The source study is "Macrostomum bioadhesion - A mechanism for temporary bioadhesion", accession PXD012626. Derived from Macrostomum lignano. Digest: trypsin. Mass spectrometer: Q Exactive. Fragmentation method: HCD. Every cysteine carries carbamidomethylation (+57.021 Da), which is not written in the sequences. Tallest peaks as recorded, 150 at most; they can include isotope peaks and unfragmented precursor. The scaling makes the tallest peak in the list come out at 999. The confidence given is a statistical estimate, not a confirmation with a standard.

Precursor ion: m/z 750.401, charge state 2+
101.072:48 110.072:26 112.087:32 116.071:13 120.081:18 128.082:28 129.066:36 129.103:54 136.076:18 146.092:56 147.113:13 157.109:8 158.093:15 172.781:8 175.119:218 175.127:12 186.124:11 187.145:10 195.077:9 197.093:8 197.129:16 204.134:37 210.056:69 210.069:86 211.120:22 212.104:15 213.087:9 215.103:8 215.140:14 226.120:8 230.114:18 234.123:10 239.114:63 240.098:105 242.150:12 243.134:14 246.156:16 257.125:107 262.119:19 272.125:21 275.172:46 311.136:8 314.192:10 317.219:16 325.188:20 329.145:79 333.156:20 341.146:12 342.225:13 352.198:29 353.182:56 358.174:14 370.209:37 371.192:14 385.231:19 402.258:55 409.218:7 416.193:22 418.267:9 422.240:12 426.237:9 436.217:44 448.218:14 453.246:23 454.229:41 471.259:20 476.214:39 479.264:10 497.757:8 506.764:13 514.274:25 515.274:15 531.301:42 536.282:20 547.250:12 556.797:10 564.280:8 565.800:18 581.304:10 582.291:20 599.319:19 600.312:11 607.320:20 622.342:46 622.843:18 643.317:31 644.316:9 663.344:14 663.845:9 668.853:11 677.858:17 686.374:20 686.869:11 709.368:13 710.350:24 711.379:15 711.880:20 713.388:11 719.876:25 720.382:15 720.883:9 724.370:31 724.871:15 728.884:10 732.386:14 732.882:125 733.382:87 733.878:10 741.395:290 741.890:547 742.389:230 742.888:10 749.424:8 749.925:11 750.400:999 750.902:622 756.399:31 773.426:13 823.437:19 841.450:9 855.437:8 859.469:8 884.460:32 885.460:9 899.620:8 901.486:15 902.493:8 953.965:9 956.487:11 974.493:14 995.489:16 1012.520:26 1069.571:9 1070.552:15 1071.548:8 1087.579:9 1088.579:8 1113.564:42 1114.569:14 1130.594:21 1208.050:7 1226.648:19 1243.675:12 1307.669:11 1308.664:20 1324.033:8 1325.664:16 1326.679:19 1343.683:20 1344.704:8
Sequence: QQLTQQLEEARR
Probability correct: 0.99
Not ruled out: none
PTMs: none
Monoisotopic mass: 1498.7852 Da
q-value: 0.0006
What each peak is: 175.119 -> y1 +R, 402.258 -> y3 +AR, 531.301 -> y4 +E, 773.426 -> y6 +LE, 901.486 -> y7 +Q, 1130.594 -> y9 +TQ, 565.800 -> y9++, 1243.675 -> y10 +L, 622.342 -> y10++, 686.374 -> y11++ +Q, 257.125 -> b2 +QQ, 370.209 -> b3 +L, 471.259 -> b4 +T, 599.319 -> b5 +Q, 663.344 -> b11++, 157.109 -> y1-H2O, 158.093 -> y1-NH3, 314.192 -> y2-NH3, 385.231 -> y3-NH3, 514.274 -> y4-NH3, 643.317 -> y5-NH3, 756.399 -> y6-NH3, 884.460 -> y7-NH3, 1012.520 -> y8-NH3, 506.764 -> y8-NH3++, 1113.564 -> y9-NH3, 556.797 -> y9-H2O++, 1226.648 -> y10-NH3, 677.858 -> y11-NH3++, 239.114 -> b2-H2O, 240.098 -> b2-NH3, 352.198 -> b3-H2O, 353.182 -> b3-NH3, 453.246 -> b4-H2O, 454.229 -> b4-NH3, 581.304 -> b5-H2O, 582.291 -> b5-NH3, 709.368 -> b6-H2O, 710.350 -> b6-NH3, 823.437 -> b7-NH3, 1307.669 -> b11-H2O, 1308.664 -> b11-NH3, 101.072 -> a1, 741.395 -> parent-H2O++, 741.890 -> parent-NH3++, 750.400 -> parent++, 187.145 -> int. LT-CO, 197.129 -> int. LT-H2O, 212.104 -> int. TQ-H2O, 215.140 -> int. LT, 230.114 -> int. TQ, 242.150 -> int. QL, 243.134 -> int. LE, 358.174 -> int. TQQ, 371.192 -> int. QLE, 112.087 -> imm(R-NH3), 515.274 -> y4-NH3 13C, 622.843 -> y10++ 13C, 644.316 -> y5-NH3 13C, 663.845 -> b11++ 13C, 686.869 -> y11++ 13C, 742.389 -> parent-NH3++ 13C, 742.888 -> parent-NH3++ 13C2, 750.902 -> parent++ 13C, 885.460 -> y7-NH3 13C, 902.493 -> y7 13C, 1114.569 -> y9-NH3 13C